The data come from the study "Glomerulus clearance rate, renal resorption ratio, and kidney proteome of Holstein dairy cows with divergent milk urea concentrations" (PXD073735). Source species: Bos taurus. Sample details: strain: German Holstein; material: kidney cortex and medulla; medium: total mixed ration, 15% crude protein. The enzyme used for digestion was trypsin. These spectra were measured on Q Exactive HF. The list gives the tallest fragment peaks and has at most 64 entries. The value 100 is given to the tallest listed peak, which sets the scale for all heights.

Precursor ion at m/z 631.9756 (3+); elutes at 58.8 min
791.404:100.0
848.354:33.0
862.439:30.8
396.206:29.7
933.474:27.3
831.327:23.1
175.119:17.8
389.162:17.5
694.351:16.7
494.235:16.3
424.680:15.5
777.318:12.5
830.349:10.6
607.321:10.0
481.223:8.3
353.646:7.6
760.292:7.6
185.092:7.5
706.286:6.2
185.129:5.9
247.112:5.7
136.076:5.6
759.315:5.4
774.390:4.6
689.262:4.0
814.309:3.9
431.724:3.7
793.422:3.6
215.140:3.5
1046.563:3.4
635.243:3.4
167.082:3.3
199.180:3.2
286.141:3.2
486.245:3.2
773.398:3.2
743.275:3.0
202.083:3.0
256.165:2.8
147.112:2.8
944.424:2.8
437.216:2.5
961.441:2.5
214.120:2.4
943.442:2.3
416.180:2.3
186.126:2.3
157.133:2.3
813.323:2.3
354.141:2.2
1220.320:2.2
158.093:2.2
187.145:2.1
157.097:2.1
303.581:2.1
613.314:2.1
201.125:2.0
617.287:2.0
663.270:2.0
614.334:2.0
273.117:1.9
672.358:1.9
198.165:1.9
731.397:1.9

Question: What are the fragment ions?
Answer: internal PS-CO at 157.10, internal AL-CO at 157.13, y1-NH3 at 158.09, internal PS-H2O at 167.08, y1 at 175.12, internal PS at 185.09, internal AL at 185.13, internal SL at 201.13, b2 at 202.08, internal AAA at 214.12, internal AAL at 256.17, y2-NH3 at 273.12, y7 2+ at 396.21, y8 2+ at 431.72, y3 at 437.22, y4 at 494.24, y5 at 607.32, b6 at 635.24, b7-NH3 at 689.26, y6 at 694.35, b7 at 706.29, b8-H2O at 759.32, b8-NH3 at 760.29, y7-H2O at 773.40, b8 at 777.32, y7 at 791.40, b9-H2O at 830.35, b9-NH3 at 831.33, b9 at 848.35, y8 at 862.44, y9 at 933.47, b10 at 961.44, y10 at 1046.56

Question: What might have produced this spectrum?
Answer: NSNTM[Oxidation]AAAALAAPSLGFDR (prob. 0.99)

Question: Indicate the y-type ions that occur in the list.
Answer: y1, y3, y4, y5, y6, y7, y8, y9 and y10.